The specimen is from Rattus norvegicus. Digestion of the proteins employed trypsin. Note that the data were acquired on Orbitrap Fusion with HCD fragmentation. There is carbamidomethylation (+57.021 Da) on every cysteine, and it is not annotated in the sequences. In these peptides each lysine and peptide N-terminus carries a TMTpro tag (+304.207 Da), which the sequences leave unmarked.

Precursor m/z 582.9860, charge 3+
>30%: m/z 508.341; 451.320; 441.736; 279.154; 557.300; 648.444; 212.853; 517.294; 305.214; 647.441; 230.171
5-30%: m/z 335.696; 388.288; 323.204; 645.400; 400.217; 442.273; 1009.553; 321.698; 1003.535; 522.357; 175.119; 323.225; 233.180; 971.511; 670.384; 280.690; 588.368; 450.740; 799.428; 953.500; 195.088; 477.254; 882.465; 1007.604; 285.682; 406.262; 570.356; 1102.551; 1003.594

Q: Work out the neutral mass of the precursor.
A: 1745.936 Da, from (m/z − 1.00728) × 3.

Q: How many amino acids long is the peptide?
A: 10 residues in total.

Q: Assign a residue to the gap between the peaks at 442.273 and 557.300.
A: With a residue mass of 115.027, aspartate (D) matches the gap of 115.027.

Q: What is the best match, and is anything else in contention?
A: HDLETAMHGK (0.99)

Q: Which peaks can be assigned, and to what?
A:
| m/z | ion |
|---|---|
| 195.088 | HG internal |
| 279.154 | b2²⁺ |
| 305.214 | whole tag |
| 323.204 | y3²⁺ |
| 335.696 | b3²⁺ |
| 400.217 | b4²⁺ |
| 441.736 | b5-H2O²⁺ |
| 442.273 | b1 |
| 450.740 | b5²⁺ |
| 451.320 | y1 |
| 477.254 | b6-H2O²⁺ |
| 508.341 | y2 |
| 557.300 | b2 |
| 645.400 | y3 |
| 670.384 | b3 |
| 799.428 | b4 |
| 882.465 | b5-H2O |
| 953.500 | b6-H2O |
| 971.511 | b6 |
| 1102.551 | b7 |